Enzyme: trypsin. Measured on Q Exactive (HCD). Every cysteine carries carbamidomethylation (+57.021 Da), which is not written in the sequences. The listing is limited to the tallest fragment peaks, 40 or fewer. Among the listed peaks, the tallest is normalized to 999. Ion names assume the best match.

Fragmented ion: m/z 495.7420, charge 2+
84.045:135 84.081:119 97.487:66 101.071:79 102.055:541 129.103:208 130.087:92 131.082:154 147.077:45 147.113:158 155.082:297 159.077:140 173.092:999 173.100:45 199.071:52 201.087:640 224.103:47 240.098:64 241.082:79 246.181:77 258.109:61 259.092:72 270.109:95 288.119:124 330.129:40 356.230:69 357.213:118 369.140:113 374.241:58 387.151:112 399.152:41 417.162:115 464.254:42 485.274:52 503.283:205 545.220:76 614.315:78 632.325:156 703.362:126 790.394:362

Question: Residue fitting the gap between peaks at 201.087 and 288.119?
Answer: Delta = 87.032; match: serine (S) (residue mass 87.032).

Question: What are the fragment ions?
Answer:
mz,ion
84.045,E-H2O immonium
84.081,K-NH3 immonium
101.071,Q immonium
102.055,E immonium
129.103,y1-H2O
130.087,y1-NH3
131.082,internal SA-CO
147.113,y1
159.077,internal SA
173.092,a2
201.087,b2
240.098,internal EQ-H2O
241.082,internal EE-H2O
246.181,y2
258.109,internal EQ
259.092,internal EE
270.109,b3-H2O
288.119,b3
330.129,internal AEE
356.230,y3-H2O
357.213,y3-NH3
369.140,internal EEQ-H2O
374.241,y3
387.151,internal EEQ
417.162,internal ESAE
485.274,y4-H2O
503.283,y4
614.315,y5-H2O
632.325,y5
703.362,y6
790.394,y7

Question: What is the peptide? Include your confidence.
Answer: AESAEEQVK
P(correct): 0.99

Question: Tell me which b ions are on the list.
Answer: b2 and b3.

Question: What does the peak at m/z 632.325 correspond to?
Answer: m/z 632.325 is y5: the last 5 residues (EEQVK), charge 1+.

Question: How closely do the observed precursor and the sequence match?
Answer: Referenced to the computed m/z of 495.7406, the error is +2.9 ppm.